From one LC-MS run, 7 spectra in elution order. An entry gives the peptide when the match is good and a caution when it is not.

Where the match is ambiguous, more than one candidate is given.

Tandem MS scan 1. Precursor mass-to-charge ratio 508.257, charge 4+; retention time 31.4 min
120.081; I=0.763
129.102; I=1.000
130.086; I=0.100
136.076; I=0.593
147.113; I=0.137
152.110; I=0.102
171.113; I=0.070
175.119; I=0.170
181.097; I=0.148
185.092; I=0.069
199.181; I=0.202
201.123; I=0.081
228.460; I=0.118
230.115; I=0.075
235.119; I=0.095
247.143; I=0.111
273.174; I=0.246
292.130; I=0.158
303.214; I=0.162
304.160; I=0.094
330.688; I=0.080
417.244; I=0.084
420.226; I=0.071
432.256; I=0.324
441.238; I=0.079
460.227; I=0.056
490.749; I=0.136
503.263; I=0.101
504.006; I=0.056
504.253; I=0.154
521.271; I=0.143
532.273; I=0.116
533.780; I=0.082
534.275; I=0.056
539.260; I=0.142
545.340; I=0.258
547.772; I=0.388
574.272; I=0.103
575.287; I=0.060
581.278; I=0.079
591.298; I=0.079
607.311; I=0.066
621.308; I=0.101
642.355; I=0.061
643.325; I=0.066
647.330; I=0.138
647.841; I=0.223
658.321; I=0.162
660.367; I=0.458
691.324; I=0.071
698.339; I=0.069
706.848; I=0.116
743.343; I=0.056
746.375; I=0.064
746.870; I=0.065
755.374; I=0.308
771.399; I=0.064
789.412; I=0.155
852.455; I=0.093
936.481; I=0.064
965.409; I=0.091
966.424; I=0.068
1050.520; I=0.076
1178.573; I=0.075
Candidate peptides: {"KYQTPPHQNFEDLERK": 0.99}
Formula: C90H136N26O28
Intensity explained: 73%
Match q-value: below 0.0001
Neutral mass: 2028.999 Da
Fragment annotation:
120.081; I=0.763 (immonium F)
129.102; I=1.000 (y1-H2O)
130.086; I=0.100 (y1-NH3)
136.076; I=0.593 (immonium Y)
147.113; I=0.137 (y1)
152.110; I=0.102 (y2^2+)
171.113; I=0.070 (?)
175.119; I=0.170 (?)
181.097; I=0.148 (?)
185.092; I=0.069 (?)
199.181; I=0.202 (?)
201.123; I=0.081 (?)
228.460; I=0.118 (?)
230.115; I=0.075 (int(QT))
235.119; I=0.095 (int(PH))
247.143; I=0.111 (?)
273.174; I=0.246 (y4^2+)
292.130; I=0.158 (int(YQ))
303.214; I=0.162 (y2)
304.160; I=0.094 (?)
330.688; I=0.080 (y5^2+)
417.244; I=0.084 (?)
420.226; I=0.071 (b3)
432.256; I=0.324 (y3)
441.238; I=0.079 (?)
460.227; I=0.056 (y7-NH3^2+)
490.749; I=0.136 (b8^2+)
503.263; I=0.101 (b4-H2O)
504.006; I=0.056 (precursor-NH3^4+)
504.253; I=0.154 (?)
521.271; I=0.143 (b4)
532.273; I=0.116 (?)
533.780; I=0.082 (?)
534.275; I=0.056 (?)
539.260; I=0.142 (b9-NH3^2+)
545.340; I=0.258 (y4)
547.772; I=0.388 (b9^2+)
574.272; I=0.103 (int(PPHQN))
575.287; I=0.060 (?)
581.278; I=0.079 (y9-NH3^2+)
591.298; I=0.079 (?)
607.311; I=0.066 (?)
621.308; I=0.101 (b10^2+)
642.355; I=0.061 (y5-H2O)
643.325; I=0.066 (?)
647.330; I=0.138 (?)
647.841; I=0.223 (?)
658.321; I=0.162 (y10^2+)
660.367; I=0.458 (y5)
691.324; I=0.071 (?)
698.339; I=0.069 (?)
706.848; I=0.116 (y11^2+)
743.343; I=0.056 (b12^2+)
746.375; I=0.064 (y12-H2O^2+)
746.870; I=0.065 (y12-H2O^2+ 13C)
755.374; I=0.308 (y12^2+)
771.399; I=0.064 (y6-H2O)
789.412; I=0.155 (y6)
852.455; I=0.093 (?)
936.481; I=0.064 (y7)
965.409; I=0.091 (?)
966.424; I=0.068 (?)
1050.520; I=0.076 (y8)
1178.573; I=0.075 (y9)

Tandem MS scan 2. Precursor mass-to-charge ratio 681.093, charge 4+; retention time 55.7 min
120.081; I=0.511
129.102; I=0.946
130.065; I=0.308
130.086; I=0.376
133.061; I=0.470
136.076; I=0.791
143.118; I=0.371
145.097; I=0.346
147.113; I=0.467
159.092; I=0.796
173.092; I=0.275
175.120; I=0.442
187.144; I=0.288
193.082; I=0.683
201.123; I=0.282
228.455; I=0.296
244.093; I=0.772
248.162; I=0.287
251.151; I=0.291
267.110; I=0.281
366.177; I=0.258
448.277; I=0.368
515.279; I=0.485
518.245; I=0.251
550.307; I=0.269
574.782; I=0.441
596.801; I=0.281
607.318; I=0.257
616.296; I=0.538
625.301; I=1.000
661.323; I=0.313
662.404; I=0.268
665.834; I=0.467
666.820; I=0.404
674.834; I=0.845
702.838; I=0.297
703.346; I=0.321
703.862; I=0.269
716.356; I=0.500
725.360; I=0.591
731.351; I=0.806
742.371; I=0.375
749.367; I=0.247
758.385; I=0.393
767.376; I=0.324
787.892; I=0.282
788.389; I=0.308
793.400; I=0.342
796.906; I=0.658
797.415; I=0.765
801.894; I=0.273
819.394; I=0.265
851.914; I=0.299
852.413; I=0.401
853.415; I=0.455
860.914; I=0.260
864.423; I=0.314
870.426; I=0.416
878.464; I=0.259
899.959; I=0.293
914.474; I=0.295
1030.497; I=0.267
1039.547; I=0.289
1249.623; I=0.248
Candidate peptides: {"TAEHHKDICLTVTTSTIQVEHLASS": 0.90}
Formula: C115H189N33O41S
Intensity explained: 33%
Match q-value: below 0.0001
Neutral mass: 2720.343 Da
Fragment annotation:
120.081; I=0.511 (?)
129.102; I=0.946 (?)
130.065; I=0.308 (?)
130.086; I=0.376 (?)
133.061; I=0.470 (?)
136.076; I=0.791 (?)
143.118; I=0.371 (?)
145.097; I=0.346 (a2)
147.113; I=0.467 (?)
159.092; I=0.796 (?)
173.092; I=0.275 (b2)
175.120; I=0.442 (?)
187.144; I=0.288 (?)
193.082; I=0.683 (y2)
201.123; I=0.282 (?)
228.455; I=0.296 (?)
244.093; I=0.772 (?)
248.162; I=0.287 (?)
251.151; I=0.291 (?)
267.110; I=0.281 (?)
366.177; I=0.258 (int(VEH))
448.277; I=0.368 (?)
515.279; I=0.485 (?)
518.245; I=0.251 (b9^2+)
550.307; I=0.269 (?)
574.782; I=0.441 (b10^2+)
596.801; I=0.281 (?)
607.318; I=0.257 (?)
616.296; I=0.538 (b11-H2O^2+)
625.301; I=1.000 (b11^2+)
661.323; I=0.313 (?)
662.404; I=0.268 (?)
665.834; I=0.467 (b12-H2O^2+)
666.820; I=0.404 (?)
674.834; I=0.845 (b12^2+)
702.838; I=0.297 (?)
703.346; I=0.321 (?)
703.862; I=0.269 (?)
716.356; I=0.500 (b13-H2O^2+)
725.360; I=0.591 (b13^2+)
731.351; I=0.806 (?)
742.371; I=0.375 (y7)
749.367; I=0.247 (?)
758.385; I=0.393 (?)
767.376; I=0.324 (b14-NH3^2+)
787.892; I=0.282 (?)
788.389; I=0.308 (?)
793.400; I=0.342 (?)
796.906; I=0.658 (?)
797.415; I=0.765 (?)
801.894; I=0.273 (?)
819.394; I=0.265 (b15^2+)
851.914; I=0.299 (?)
852.413; I=0.401 (y8-H2O)
853.415; I=0.455 (y8-NH3)
860.914; I=0.260 (b16-H2O^2+)
864.423; I=0.314 (?)
870.426; I=0.416 (y8)
878.464; I=0.259 (?)
899.959; I=0.293 (?)
914.474; I=0.295 (?)
1030.497; I=0.267 (?)
1039.547; I=0.289 (?)
1249.623; I=0.248 (?)

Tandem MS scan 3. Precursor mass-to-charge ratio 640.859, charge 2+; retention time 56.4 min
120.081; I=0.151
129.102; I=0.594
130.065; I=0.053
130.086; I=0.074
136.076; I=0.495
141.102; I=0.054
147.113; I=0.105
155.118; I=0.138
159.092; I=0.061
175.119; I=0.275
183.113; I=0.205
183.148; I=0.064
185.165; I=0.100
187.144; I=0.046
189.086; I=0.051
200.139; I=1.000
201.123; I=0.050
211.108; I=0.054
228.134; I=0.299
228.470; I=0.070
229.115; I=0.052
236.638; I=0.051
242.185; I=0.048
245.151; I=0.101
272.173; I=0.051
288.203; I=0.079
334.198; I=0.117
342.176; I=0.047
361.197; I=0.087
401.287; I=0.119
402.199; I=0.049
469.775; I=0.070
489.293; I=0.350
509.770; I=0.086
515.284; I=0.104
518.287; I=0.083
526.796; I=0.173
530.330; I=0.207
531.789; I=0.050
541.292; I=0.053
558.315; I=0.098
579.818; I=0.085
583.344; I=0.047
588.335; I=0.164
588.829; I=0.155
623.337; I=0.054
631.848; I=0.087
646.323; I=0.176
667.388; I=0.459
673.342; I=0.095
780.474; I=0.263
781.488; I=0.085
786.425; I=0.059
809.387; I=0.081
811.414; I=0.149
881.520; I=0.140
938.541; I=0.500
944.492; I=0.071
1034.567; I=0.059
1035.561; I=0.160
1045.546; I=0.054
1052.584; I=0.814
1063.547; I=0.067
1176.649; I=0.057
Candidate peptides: {"NLNGTLHELLR via the M+1 peak": 0.90}
Formula: C55H94N18O17
Intensity explained: 51%
Neutral mass: 1279.703 Da (M+1 peak)
Fragment annotation:
120.081; I=0.151 (?)
129.102; I=0.594 (?)
130.065; I=0.053 (?)
130.086; I=0.074 (?)
136.076; I=0.495 (?)
141.102; I=0.054 (?)
147.113; I=0.105 (?)
155.118; I=0.138 (?)
159.092; I=0.061 (?)
175.119; I=0.275 (y1)
183.113; I=0.205 (?)
183.148; I=0.064 (?)
185.165; I=0.100 (?)
187.144; I=0.046 (?)
189.086; I=0.051 (?)
200.139; I=1.000 (a2)
201.123; I=0.050 (?)
211.108; I=0.054 (b2-NH3)
228.134; I=0.299 (b2)
228.470; I=0.070 (?)
229.115; I=0.052 (?)
236.638; I=0.051 (?)
242.185; I=0.048 (?)
245.151; I=0.101 (?)
272.173; I=0.051 (?)
288.203; I=0.079 (y2)
334.198; I=0.117 (y5^2+)
342.176; I=0.047 (b3)
361.197; I=0.087 (?)
401.287; I=0.119 (y3)
402.199; I=0.049 (?)
469.775; I=0.070 (y8^2+)
489.293; I=0.350 (?)
509.770; I=0.086 (?)
515.284; I=0.104 (?)
518.287; I=0.083 (y9-NH3^2+)
526.796; I=0.173 (y9^2+)
530.330; I=0.207 (y4)
531.789; I=0.050 (?)
541.292; I=0.053 (?)
558.315; I=0.098 (?)
579.818; I=0.085 (?)
583.344; I=0.047 (?)
588.335; I=0.164 (?)
588.829; I=0.155 (?)
623.337; I=0.054 (?)
631.848; I=0.087 (precursor-NH3^2+)
646.323; I=0.176 (?)
667.388; I=0.459 (y5)
673.342; I=0.095 (?)
780.474; I=0.263 (y6)
781.488; I=0.085 (?)
786.425; I=0.059 (?)
809.387; I=0.081 (?)
811.414; I=0.149 (?)
881.520; I=0.140 (y7)
938.541; I=0.500 (y8)
944.492; I=0.071 (?)
1034.567; I=0.059 (y9-H2O)
1035.561; I=0.160 (y9-NH3)
1045.546; I=0.054 (?)
1052.584; I=0.814 (y9)
1063.547; I=0.067 (?)
1176.649; I=0.057 (?)

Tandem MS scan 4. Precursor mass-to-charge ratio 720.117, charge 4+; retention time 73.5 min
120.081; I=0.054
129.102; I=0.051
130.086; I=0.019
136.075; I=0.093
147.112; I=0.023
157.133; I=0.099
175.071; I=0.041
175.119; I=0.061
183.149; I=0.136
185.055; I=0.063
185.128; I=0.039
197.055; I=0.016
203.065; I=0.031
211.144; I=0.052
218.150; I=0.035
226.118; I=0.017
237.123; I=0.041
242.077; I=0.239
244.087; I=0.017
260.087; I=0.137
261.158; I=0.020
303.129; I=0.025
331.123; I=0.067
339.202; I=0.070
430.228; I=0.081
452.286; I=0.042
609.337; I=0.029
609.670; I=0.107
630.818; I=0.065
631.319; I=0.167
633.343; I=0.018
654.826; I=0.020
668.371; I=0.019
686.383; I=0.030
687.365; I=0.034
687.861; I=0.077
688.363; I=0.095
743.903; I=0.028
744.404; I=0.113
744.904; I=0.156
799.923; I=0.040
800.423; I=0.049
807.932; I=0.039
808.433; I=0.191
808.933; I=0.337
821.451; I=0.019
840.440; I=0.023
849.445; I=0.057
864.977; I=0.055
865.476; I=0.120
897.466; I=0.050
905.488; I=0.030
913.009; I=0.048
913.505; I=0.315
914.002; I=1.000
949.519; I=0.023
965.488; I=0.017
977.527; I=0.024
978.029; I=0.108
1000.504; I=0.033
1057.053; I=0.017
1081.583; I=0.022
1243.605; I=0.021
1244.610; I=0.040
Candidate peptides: {"AITYNAMLAETSTVFHQNDVKIPDAK": 0.60, "none of these": 0.40}
Neutral mass: 2876.439 Da
Fragment annotation:
120.081; I=0.054 (immonium F)
129.102; I=0.051 (y1-H2O)
130.086; I=0.019 (y1-NH3)
136.075; I=0.093 (immonium Y)
147.112; I=0.023 (y1)
157.133; I=0.099 (a2)
175.071; I=0.041 (?)
175.119; I=0.061 (?)
183.149; I=0.136 (?)
185.055; I=0.063 (?)
185.128; I=0.039 (b2)
197.055; I=0.016 (?)
203.065; I=0.031 (?)
211.144; I=0.052 (?)
218.150; I=0.035 (y2)
226.118; I=0.017 (?)
237.123; I=0.041 (?)
242.077; I=0.239 (?)
244.087; I=0.017 (?)
260.087; I=0.137 (?)
261.158; I=0.020 (?)
303.129; I=0.025 (?)
331.123; I=0.067 (?)
339.202; I=0.070 (?)
430.228; I=0.081 (y4)
452.286; I=0.042 (?)
609.337; I=0.029 (?)
609.670; I=0.107 (?)
630.818; I=0.065 (?)
631.319; I=0.167 (?)
633.343; I=0.018 (?)
654.826; I=0.020 (?)
668.371; I=0.019 (?)
686.383; I=0.030 (?)
687.365; I=0.034 (?)
687.861; I=0.077 (?)
688.363; I=0.095 (?)
743.903; I=0.028 (?)
744.404; I=0.113 (?)
744.904; I=0.156 (?)
799.923; I=0.040 (?)
800.423; I=0.049 (?)
807.932; I=0.039 (?)
808.433; I=0.191 (?)
808.933; I=0.337 (?)
821.451; I=0.019 (?)
840.440; I=0.023 (?)
849.445; I=0.057 (?)
864.977; I=0.055 (?)
865.476; I=0.120 (?)
897.466; I=0.050 (?)
905.488; I=0.030 (?)
913.009; I=0.048 (?)
913.505; I=0.315 (?)
914.002; I=1.000 (?)
949.519; I=0.023 (?)
965.488; I=0.017 (?)
977.527; I=0.024 (?)
978.029; I=0.108 (?)
1000.504; I=0.033 (y18^2+)
1057.053; I=0.017 (y19^2+)
1081.583; I=0.022 (?)
1243.605; I=0.021 (?)
1244.610; I=0.040 (?)

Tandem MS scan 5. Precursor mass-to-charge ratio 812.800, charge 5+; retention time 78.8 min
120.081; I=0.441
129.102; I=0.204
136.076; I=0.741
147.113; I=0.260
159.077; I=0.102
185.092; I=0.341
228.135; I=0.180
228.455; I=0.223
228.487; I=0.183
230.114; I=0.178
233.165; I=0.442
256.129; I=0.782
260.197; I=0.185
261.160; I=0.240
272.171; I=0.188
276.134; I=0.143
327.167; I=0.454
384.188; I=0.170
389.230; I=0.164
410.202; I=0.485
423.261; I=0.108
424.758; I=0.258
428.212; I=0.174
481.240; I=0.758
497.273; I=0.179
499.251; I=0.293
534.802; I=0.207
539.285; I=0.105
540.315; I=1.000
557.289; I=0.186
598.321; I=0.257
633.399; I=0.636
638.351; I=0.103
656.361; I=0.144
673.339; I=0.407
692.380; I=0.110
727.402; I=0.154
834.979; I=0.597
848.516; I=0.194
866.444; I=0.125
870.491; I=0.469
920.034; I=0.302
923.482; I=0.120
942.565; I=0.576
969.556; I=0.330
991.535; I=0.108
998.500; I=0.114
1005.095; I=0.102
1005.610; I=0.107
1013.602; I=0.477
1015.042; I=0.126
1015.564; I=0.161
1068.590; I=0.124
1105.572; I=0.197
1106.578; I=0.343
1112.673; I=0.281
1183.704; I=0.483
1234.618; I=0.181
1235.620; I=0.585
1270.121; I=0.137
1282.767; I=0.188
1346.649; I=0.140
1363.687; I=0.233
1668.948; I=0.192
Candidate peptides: {"RLHLGTVAYGLDSMDEVQSHIFSIYTQQSQDPPAQK": 0.60, "none of these": 0.40}
Neutral mass: 4058.964 Da
Fragment annotation:
120.081; I=0.441 (immonium F)
129.102; I=0.204 (y1-H2O)
136.076; I=0.741 (immonium Y)
147.113; I=0.260 (y1)
159.077; I=0.102 (?)
185.092; I=0.341 (?)
228.135; I=0.180 (?)
228.455; I=0.223 (?)
228.487; I=0.183 (?)
230.114; I=0.178 (?)
233.165; I=0.442 (?)
256.129; I=0.782 (?)
260.197; I=0.185 (?)
261.160; I=0.240 (?)
272.171; I=0.188 (?)
276.134; I=0.143 (?)
327.167; I=0.454 (?)
384.188; I=0.170 (?)
389.230; I=0.164 (?)
410.202; I=0.485 (?)
423.261; I=0.108 (?)
424.758; I=0.258 (b8^2+)
428.212; I=0.174 (?)
481.240; I=0.758 (?)
497.273; I=0.179 (?)
499.251; I=0.293 (?)
534.802; I=0.207 (b10^2+)
539.285; I=0.105 (?)
540.315; I=1.000 (y5)
557.289; I=0.186 (?)
598.321; I=0.257 (?)
633.399; I=0.636 (?)
638.351; I=0.103 (?)
656.361; I=0.144 (?)
673.339; I=0.407 (?)
692.380; I=0.110 (b13^2+)
727.402; I=0.154 (?)
834.979; I=0.597 (?)
848.516; I=0.194 (b8)
866.444; I=0.125 (?)
870.491; I=0.469 (?)
920.034; I=0.302 (?)
923.482; I=0.120 (?)
942.565; I=0.576 (?)
969.556; I=0.330 (?)
991.535; I=0.108 (?)
998.500; I=0.114 (y9)
1005.095; I=0.102 (?)
1005.610; I=0.107 (?)
1013.602; I=0.477 (?)
1015.042; I=0.126 (?)
1015.564; I=0.161 (?)
1068.590; I=0.124 (b10)
1105.572; I=0.197 (?)
1106.578; I=0.343 (?)
1112.673; I=0.281 (?)
1183.704; I=0.483 (?)
1234.618; I=0.181 (?)
1235.620; I=0.585 (b22^2+)
1270.121; I=0.137 (b23-H2O^2+)
1282.767; I=0.188 (?)
1346.649; I=0.140 (?)
1363.687; I=0.233 (?)
1668.948; I=0.192 (?)

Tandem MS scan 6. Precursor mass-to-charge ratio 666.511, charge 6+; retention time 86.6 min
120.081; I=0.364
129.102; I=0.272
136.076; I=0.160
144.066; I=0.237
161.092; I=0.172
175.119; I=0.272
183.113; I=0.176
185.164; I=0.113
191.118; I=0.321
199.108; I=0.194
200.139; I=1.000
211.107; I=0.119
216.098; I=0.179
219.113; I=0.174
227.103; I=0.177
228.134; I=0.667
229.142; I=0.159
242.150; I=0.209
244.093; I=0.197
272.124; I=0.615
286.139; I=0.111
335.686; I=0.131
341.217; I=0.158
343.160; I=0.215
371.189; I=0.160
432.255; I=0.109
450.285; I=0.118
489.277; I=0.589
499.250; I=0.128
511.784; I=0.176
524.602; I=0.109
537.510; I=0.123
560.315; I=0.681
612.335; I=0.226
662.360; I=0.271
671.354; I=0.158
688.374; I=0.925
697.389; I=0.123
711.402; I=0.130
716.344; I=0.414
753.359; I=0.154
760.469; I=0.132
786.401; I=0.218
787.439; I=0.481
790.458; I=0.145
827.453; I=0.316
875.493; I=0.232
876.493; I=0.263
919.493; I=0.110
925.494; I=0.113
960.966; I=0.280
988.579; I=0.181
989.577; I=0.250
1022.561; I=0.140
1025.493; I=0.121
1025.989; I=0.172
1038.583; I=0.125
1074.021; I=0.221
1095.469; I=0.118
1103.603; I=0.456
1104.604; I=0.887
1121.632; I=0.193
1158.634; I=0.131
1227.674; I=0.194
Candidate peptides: {"LQTTVHTLQVIIDGLSQPESFDFRTDFDKPDFKR": 0.90}
Formula: C180H277N47O56
Intensity explained: 29%
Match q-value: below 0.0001
Neutral mass: 3993.022 Da
Fragment annotation:
120.081; I=0.364 (immonium F)
129.102; I=0.272 (?)
136.076; I=0.160 (?)
144.066; I=0.237 (?)
161.092; I=0.172 (?)
175.119; I=0.272 (y1)
183.113; I=0.176 (?)
185.164; I=0.113 (?)
191.118; I=0.321 (?)
199.108; I=0.194 (?)
200.139; I=1.000 (?)
211.107; I=0.119 (?)
216.098; I=0.179 (?)
219.113; I=0.174 (?)
227.103; I=0.177 (?)
228.134; I=0.667 (?)
229.142; I=0.159 (?)
242.150; I=0.209 (b2)
244.093; I=0.197 (?)
272.124; I=0.615 (?)
286.139; I=0.111 (int(IDG))
335.686; I=0.131 (?)
341.217; I=0.158 (int(LQV))
343.160; I=0.215 (?)
371.189; I=0.160 (?)
432.255; I=0.109 (?)
450.285; I=0.118 (y3)
489.277; I=0.589 (?)
499.250; I=0.128 (?)
511.784; I=0.176 (b9^2+)
524.602; I=0.109 (y12^3+)
537.510; I=0.123 (?)
560.315; I=0.681 (?)
612.335; I=0.226 (?)
662.360; I=0.271 (y5)
671.354; I=0.158 (?)
688.374; I=0.925 (?)
697.389; I=0.123 (?)
711.402; I=0.130 (?)
716.344; I=0.414 (y17^3+)
753.359; I=0.154 (?)
760.469; I=0.132 (?)
786.401; I=0.218 (y12^2+)
787.439; I=0.481 (?)
790.458; I=0.145 (y6)
827.453; I=0.316 (?)
875.493; I=0.232 (?)
876.493; I=0.263 (b8-H2O)
919.493; I=0.110 (?)
925.494; I=0.113 (?)
960.966; I=0.280 (y15^2+)
988.579; I=0.181 (?)
989.577; I=0.250 (?)
1022.561; I=0.140 (b9)
1025.493; I=0.121 (y16^2+)
1025.989; I=0.172 (y16^2+ 13C)
1038.583; I=0.125 (?)
1074.021; I=0.221 (y17^2+)
1095.469; I=0.118 (?)
1103.603; I=0.456 (?)
1104.604; I=0.887 (b10-NH3)
1121.632; I=0.193 (b10)
1158.634; I=0.131 (?)
1227.674; I=0.194 (?)

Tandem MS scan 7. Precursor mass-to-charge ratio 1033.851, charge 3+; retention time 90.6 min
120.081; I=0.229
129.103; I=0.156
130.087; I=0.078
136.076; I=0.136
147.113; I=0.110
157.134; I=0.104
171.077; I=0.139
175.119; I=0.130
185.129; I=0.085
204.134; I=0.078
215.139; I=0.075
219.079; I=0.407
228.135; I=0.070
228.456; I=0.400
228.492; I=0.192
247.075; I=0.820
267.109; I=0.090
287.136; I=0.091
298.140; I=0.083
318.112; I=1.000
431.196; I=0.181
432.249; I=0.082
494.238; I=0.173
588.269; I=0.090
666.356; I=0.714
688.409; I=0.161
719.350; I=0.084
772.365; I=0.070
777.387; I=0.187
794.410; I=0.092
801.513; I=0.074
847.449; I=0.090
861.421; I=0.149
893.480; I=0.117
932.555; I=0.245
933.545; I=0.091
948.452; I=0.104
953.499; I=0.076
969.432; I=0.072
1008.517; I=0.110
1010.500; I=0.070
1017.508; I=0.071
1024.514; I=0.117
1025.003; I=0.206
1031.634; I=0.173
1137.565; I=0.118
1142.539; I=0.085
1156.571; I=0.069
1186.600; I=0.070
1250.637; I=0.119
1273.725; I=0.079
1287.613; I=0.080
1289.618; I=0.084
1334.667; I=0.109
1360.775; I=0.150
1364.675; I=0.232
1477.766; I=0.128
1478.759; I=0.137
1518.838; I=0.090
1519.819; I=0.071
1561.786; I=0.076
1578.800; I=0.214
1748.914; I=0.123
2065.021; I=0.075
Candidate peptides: {"EHLNPQAASGSTEATSGTSELVMLSLELVK": 0.90}
Formula: C131H219N35O49S
Intensity explained: 20%
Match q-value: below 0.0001
Neutral mass: 3098.531 Da
Fragment annotation:
120.081; I=0.229 (?)
129.103; I=0.156 (y1-H2O)
130.087; I=0.078 (y1-NH3)
136.076; I=0.136 (?)
147.113; I=0.110 (y1)
157.134; I=0.104 (?)
171.077; I=0.139 (?)
175.119; I=0.130 (?)
185.129; I=0.085 (?)
204.134; I=0.078 (?)
215.139; I=0.075 (?)
219.079; I=0.407 (?)
228.135; I=0.070 (?)
228.456; I=0.400 (?)
228.492; I=0.192 (?)
247.075; I=0.820 (?)
267.109; I=0.090 (b2)
287.136; I=0.091 (?)
298.140; I=0.083 (?)
318.112; I=1.000 (?)
431.196; I=0.181 (?)
432.249; I=0.082 (?)
494.238; I=0.173 (b4)
588.269; I=0.090 (b12-H2O^2+)
666.356; I=0.714 (?)
688.409; I=0.161 (?)
719.350; I=0.084 (b6)
772.365; I=0.070 (b7-H2O)
777.387; I=0.187 (?)
794.410; I=0.092 (?)
801.513; I=0.074 (y7)
847.449; I=0.090 (?)
861.421; I=0.149 (b8)
893.480; I=0.117 (?)
932.555; I=0.245 (y8)
933.545; I=0.091 (?)
948.452; I=0.104 (b9)
953.499; I=0.076 (?)
969.432; I=0.072 (b20-H2O^2+)
1008.517; I=0.110 (?)
1010.500; I=0.070 (?)
1017.508; I=0.071 (?)
1024.514; I=0.117 (?)
1025.003; I=0.206 (?)
1031.634; I=0.173 (y9)
1137.565; I=0.118 (?)
1142.539; I=0.085 (?)
1156.571; I=0.069 (?)
1186.600; I=0.070 (?)
1250.637; I=0.119 (?)
1273.725; I=0.079 (y11)
1287.613; I=0.080 (?)
1289.618; I=0.084 (?)
1334.667; I=0.109 (?)
1360.775; I=0.150 (y12)
1364.675; I=0.232 (?)
1477.766; I=0.128 (?)
1478.759; I=0.137 (?)
1518.838; I=0.090 (y14)
1519.819; I=0.071 (?)
1561.786; I=0.076 (?)
1578.800; I=0.214 (?)
1748.914; I=0.123 (?)
2065.021; I=0.075 (?)

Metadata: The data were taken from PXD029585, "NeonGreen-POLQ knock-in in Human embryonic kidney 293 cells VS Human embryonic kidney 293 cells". The sample analysed here came from Homo sapiens. Pull-down of endogenously NeonGreen-tagged DNA polymerase theta (Polθ) from nuclear extracts of HEK-293T knock-in cells to identify its binding partners, compared with the same beads incubated in extracts of untagged parental HEK cells. The study addresses how Polθ repairs DNA double-strand breaks in mitosis and interacts with homologous recombination proteins; three independent experiments were analysed. The sample: strain: HEK-293T; material: nuclear extract; extract: mNeonGreen-Trap immunoprecipitation. Proteins were digested with trypsin. Fragmentation by HCD; spectra measured on Orbitrap Exploris 480.